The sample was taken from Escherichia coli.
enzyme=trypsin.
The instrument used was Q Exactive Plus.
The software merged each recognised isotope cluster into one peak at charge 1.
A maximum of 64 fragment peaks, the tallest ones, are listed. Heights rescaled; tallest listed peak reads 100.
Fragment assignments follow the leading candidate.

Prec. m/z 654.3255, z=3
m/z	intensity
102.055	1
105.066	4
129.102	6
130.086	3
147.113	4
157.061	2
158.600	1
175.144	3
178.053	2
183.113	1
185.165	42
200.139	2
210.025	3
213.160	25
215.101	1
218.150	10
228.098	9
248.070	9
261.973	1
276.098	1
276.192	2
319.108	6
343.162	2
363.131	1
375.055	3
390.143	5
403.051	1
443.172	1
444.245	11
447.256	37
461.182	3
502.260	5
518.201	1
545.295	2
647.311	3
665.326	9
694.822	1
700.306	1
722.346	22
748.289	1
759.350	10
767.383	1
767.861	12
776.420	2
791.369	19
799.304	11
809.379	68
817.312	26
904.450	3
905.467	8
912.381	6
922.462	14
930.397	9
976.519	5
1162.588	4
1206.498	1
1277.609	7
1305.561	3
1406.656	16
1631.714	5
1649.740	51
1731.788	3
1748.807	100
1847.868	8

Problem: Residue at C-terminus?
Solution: K = lysine.

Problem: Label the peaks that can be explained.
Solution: [(147.11, "y1"), (218.15, "y2"), (444.25, "y4"), (545.30, "y5"), (976.52, "y9"), (1162.59, "y11"), (1277.61, "y12"), (1406.66, "y13"), (767.86, "y14²⁺"), (1649.74, "y15"), (1748.81, "y16"), (1847.87, "y17"), (213.16, "b2"), (129.10, "y1-H2O"), (130.09, "y1-NH3"), (200.14, "y2-H2O"), (694.82, "y13-H2O²⁺"), (759.35, "y14-NH3²⁺"), (1731.79, "y16-NH3"), (185.17, "a2"), (215.10, "internal VD"), (343.16, "internal VDQ"), (102.06, "immonium E")]

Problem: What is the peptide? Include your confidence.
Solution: LVVDQEDADGRFATPEAK (99%)

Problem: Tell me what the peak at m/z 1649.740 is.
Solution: The identity of the m/z 1649.740 peak is y15: the last 15 residues (DQEDADGRFATPEAK), charge 1+.

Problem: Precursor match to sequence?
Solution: Theoretical m/z 654.3252; mass error +0.5 ppm.

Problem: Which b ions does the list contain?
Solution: b2.

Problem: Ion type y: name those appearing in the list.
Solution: y1, y2, y4, y5, y9, y11, y12, y13, y14, y15, y16 and y17.